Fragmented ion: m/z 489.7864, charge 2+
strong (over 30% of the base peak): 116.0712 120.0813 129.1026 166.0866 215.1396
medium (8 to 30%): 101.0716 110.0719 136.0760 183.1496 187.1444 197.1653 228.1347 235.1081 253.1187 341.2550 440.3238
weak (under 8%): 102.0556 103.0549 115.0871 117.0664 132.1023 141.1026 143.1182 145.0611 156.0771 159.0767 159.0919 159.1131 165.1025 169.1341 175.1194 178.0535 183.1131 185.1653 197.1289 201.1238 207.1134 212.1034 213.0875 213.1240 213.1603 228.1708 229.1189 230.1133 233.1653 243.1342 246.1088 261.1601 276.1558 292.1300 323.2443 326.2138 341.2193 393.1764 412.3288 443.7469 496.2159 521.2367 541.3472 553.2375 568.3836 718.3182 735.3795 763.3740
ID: KVIVQTGSF (secure)
Modified residues: none
Elemental formula: C45H75N11O13
Monoisotopic mass: 977.5546 Da
Mass error: +3.7 ppm
Backbone bonds with an ion: 6 of 8
Neutral mass: 977.558 Da
Stretches of unproven order: K1-V2, T6-G7
Identified fragments:
- 101.0716: imm Q
- 120.0813: imm F
- 166.0866: y1
- 228.1708: b2
- 235.1081: y2-H2O
- 246.1088: TGS internal
- 253.1187: y2
- 292.1300: y3-H2O
- 323.2443: b3-H2O
- 326.2138: b6-H2O 2+
- 341.2193: IVQ internal
- 341.2550: b3
- 393.1764: y4-H2O
- 412.3288: a4
- 440.3238: b4
- 521.2367: y5-H2O
- 568.3836: b5

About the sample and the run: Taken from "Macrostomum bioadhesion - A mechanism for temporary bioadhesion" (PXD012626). Species sampled: Macrostomum lignano. Recorded for this sample: strain: DV1; material: tail tissue; extract: deglycosylated. The peptides come from proteins digested with Lys-N. Acquisition details: instrument Q Exactive, fragmentation HCD.